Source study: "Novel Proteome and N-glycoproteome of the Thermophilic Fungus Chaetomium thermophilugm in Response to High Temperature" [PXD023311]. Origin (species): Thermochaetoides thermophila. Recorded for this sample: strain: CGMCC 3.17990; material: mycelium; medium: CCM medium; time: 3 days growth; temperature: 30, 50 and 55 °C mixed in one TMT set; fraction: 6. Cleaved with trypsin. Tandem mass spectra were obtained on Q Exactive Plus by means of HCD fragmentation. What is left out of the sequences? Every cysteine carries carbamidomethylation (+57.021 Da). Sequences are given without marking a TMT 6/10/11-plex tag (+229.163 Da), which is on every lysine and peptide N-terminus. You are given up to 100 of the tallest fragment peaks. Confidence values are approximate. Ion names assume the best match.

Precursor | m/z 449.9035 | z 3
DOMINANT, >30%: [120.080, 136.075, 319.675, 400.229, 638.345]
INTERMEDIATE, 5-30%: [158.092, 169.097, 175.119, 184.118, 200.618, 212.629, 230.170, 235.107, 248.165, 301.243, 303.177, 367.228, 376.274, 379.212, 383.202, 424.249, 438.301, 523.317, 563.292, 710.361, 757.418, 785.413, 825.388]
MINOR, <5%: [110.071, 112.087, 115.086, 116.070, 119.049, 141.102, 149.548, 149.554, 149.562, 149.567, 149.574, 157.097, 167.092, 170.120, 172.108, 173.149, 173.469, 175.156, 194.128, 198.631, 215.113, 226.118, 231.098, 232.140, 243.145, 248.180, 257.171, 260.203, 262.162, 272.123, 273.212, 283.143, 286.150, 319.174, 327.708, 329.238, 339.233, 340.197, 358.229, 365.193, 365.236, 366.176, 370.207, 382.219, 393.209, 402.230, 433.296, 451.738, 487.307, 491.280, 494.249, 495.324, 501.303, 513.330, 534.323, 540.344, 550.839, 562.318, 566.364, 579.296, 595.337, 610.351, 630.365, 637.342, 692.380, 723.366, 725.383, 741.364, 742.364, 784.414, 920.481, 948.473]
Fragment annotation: 175.119 [y(1) +R], 232.140 [y(2) +G], 303.177 [y(3) +A], 400.229 [y(4) +P], 200.618 [y(4)++], 563.292 [y(5) +Y], 710.361 [y(6) +F], 825.388 [y(7) +D], 367.228 [b(1) +H], 184.118 [b(1)++], 424.249 [b(2) +G], 212.629 [b(2)++], 523.317 [b(3) +V], 262.162 [b(3)++], 638.345 [b(4) +D], 319.675 [b(4)++], 785.413 [b(5) +F], 393.209 [b(5)++], 948.473 [b(6) +Y], 158.092 [y(1)-NH3], 215.113 [y(2)-NH3], 286.150 [y(3)-NH3], 382.219 [y(4)-H2O], 383.202 [y(4)-NH3], 339.233 [a(1)], 495.324 [a(3)], 610.351 [a(4)], 757.418 [a(5)], 920.481 [a(6)], 141.102 [int(PA-CO)], 157.097 [int(GV)], 169.097 [int(PA)], 226.118 [int(PAG)], 272.123 [int(GVD)], 110.071 [Imm-H], 112.087 [Imm-R-NH3], 120.080 [Imm-F], 136.075 [Imm-Y], 230.170 [cleaved tag]
Candidate: HGVDFYPAGR
Posterior probability: 0.99
Molecular formula: C59[13C]4H91N16[15N]O16; Calculated mass: 1346.6934 Da; Precursor mass error: -3.5 ppm; Explained intensity: 77%; Bonds covered: 9 of 9; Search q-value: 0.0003; From protein: Homoaconitase, mitochondrial (CTHT_0069590, G0SHD0); Location: 170-179; Organism: Chaetomium thermophilum